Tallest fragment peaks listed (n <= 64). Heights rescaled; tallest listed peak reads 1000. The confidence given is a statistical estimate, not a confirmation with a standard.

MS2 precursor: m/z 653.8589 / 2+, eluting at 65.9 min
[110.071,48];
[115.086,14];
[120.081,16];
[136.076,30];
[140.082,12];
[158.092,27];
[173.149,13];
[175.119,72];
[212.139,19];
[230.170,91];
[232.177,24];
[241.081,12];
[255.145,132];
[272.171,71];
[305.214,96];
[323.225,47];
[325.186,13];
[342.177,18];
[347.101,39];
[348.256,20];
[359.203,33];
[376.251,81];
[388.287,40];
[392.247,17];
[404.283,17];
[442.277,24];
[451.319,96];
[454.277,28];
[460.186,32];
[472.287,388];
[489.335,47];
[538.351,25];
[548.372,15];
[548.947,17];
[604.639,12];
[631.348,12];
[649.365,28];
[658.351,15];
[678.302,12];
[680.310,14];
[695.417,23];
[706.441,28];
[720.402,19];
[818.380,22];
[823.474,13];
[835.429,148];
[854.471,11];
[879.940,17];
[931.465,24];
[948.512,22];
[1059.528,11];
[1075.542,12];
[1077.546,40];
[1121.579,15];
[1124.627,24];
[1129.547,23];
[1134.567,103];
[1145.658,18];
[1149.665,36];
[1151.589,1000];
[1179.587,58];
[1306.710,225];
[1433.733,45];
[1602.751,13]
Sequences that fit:
1. [TMTpro]-ALC[Carbamidomethyl]ADLSPR [confident]
Modified residues: a TMTpro tag on the N-terminus and carbamidomethylation on C3 | Chemical formula: C49[13C]7H96N14[15N]2O17S | Calculated monoisotopic mass: 1305.7036 Da | Explained intensity: 43% | Cleavages seen: 8 of 8 | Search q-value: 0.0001 | Protein: Xaa-Pro aminopeptidase 1 (Xpnpep1, Q6P1B1) | Precursor neutral mass: 1305.703 Da
Peak identities:
472.287: y4
1306.710: p
835.429: b5
255.145: y2-NH3
305.214: tag ion
376.251: b1
175.119: y1
272.171: y2
489.335: b2
347.101: int C[Carbamidomethyl]AD
359.203: y3
460.186: int LC[Carbamidomethyl]AD
649.365: b3
454.277: y4-H2O
158.092: y1-NH3
931.465: y8
948.512: b6
818.380: y7
348.256: a1
720.402: b4
342.177: y3-NH3
658.351: y6

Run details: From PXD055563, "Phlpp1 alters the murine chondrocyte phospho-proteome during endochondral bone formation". Sample: Mus musculus. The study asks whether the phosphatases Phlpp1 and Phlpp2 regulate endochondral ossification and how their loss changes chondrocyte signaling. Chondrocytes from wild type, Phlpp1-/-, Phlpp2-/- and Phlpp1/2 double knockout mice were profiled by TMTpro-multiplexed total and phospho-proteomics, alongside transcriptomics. Sample details: material: chondrocytes; extract: total protein (unenriched); fraction: 04. Enzyme: trypsin. Recorded on Orbitrap Fusion Lumos.